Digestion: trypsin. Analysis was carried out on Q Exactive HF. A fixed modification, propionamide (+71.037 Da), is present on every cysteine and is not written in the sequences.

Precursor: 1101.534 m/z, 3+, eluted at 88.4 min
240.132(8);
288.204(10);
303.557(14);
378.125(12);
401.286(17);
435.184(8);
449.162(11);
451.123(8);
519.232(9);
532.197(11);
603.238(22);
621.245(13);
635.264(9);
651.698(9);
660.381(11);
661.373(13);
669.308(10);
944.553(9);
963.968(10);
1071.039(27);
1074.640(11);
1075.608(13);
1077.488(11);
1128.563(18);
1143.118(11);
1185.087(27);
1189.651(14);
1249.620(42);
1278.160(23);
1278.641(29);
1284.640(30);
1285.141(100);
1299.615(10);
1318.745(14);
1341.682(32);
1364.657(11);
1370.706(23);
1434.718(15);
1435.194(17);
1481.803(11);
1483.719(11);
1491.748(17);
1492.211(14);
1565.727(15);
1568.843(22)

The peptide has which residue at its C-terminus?
R, that is, arginine.

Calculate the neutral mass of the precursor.
Multiplying (m/z − 1.00728) by 3 gives a neutral mass of 3301.580 Da.

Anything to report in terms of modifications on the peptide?
Yes, as follows: deamidation on Q26.

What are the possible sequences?
TAFDDAIAELDTLNEDSYKDSTLIMQ[+0.9840]LLR, high, 95%

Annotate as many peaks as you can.
288.204 (y2) | 401.286 (y3) | 435.184 (b4) | 532.197 (b5-H2O) | 603.238 (b6-H2O) | 621.245 (b6) | 661.373 (y5) | 963.968 (y16^2+) | 1071.039 (y18^2+) | 1075.608 (y9) | 1128.563 (y19^2+) | 1185.087 (y20^2+) | 1249.620 (y21^2+) | 1285.141 (y22^2+) | 1318.745 (y11) | 1341.682 (y23^2+) | 1434.718 (y25^2+) | 1481.803 (y12) | 1483.719 (y26-NH3^2+) | 1492.211 (y26^2+) | 1568.843 (y13)

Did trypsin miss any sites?
The peptide has 1, after K19.

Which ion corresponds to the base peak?
m/z 1285.141: y22^2+, the last 22 residues (AELDTLNEDSYKDSTLIMQLLR), charge 2+.

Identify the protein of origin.
14-3-3 protein gamma (YWHAG, P68252), residues 199 to 227.

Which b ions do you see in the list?
b4 and b6.